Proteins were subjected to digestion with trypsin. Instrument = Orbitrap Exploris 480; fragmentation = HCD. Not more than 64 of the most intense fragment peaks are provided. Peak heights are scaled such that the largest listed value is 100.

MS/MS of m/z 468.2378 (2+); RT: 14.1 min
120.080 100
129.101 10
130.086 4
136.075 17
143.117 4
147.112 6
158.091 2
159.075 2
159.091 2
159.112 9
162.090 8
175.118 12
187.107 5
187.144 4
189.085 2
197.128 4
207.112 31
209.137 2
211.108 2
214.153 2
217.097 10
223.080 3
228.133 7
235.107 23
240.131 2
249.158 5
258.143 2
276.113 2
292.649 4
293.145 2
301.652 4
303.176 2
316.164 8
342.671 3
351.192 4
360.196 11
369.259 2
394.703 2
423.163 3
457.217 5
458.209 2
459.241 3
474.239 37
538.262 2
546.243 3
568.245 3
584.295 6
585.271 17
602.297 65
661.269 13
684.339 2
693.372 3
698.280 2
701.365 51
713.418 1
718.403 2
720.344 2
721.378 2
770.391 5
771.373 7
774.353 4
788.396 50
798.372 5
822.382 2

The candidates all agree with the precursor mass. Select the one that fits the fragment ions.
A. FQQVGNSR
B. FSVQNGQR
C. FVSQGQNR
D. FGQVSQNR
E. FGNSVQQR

B, FSVQNGQR. b and y ions matched: 3 for A, 10 for B, 6 for C, 3 for D and 4 for E.

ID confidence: very strong
What each peak is:
120.080	imm F
602.297	y5
701.365	y6
788.396	y7
474.239	y4
207.112	a2
235.107	b2
585.271	y5-NH3
175.118	y1
360.196	y3
217.097	b2-H2O
159.112	int SV-CO
316.164	b3-H2O
228.133	int VQ
771.373	y7-NH3
457.217	y4-NH3
770.391	y7-H2O
187.107	int SV
301.652	y5(2+)
342.671	y6-NH3(2+)
158.091	y1-NH3
684.339	y6-NH3
394.703	y7(2+)
303.176	y2